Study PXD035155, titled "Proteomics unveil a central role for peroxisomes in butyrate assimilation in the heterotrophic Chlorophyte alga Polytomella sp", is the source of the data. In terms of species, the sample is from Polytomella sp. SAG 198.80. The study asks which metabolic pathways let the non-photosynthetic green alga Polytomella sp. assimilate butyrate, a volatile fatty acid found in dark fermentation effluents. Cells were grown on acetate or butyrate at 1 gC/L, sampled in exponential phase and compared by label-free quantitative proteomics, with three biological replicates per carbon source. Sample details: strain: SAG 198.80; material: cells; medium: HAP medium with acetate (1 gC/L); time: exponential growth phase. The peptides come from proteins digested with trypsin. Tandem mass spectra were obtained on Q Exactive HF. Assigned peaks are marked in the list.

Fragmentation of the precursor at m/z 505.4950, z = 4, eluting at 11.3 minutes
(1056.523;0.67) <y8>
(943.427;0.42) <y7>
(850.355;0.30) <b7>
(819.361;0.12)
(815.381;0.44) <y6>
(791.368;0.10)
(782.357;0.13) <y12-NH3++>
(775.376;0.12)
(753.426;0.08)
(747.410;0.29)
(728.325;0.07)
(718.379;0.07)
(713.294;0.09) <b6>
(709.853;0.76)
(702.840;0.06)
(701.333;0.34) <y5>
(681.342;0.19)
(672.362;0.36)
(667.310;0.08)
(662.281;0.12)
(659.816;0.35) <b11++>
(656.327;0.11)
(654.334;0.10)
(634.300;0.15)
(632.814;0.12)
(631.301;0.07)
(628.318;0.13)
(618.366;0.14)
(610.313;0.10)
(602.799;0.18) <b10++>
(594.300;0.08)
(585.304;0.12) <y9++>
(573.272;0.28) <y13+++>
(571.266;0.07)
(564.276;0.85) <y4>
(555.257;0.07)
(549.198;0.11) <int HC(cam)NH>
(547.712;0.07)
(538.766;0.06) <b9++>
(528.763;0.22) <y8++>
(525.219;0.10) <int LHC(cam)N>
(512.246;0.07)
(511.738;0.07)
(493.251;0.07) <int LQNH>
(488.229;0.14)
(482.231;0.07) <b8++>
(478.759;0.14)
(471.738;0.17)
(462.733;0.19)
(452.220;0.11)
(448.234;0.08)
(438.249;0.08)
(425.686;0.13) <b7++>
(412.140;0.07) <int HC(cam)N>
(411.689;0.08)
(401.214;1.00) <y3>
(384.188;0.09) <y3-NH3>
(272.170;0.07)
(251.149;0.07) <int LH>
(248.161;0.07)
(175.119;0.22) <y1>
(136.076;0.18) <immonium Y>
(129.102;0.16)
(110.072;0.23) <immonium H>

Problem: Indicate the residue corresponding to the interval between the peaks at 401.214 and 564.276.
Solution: Observed 163.062, residue mass 163.063, matched to tyrosine (Y).

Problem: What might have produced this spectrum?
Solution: TSLHC(cam)NHILQNHYPER
Reliability: near certain
Other possibilities: none in contention

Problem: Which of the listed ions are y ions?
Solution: y1, y3, y4, y5, y6, y7, y8, y9 and y13.

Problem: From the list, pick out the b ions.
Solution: b6, b7, b8, b9, b10 and b11.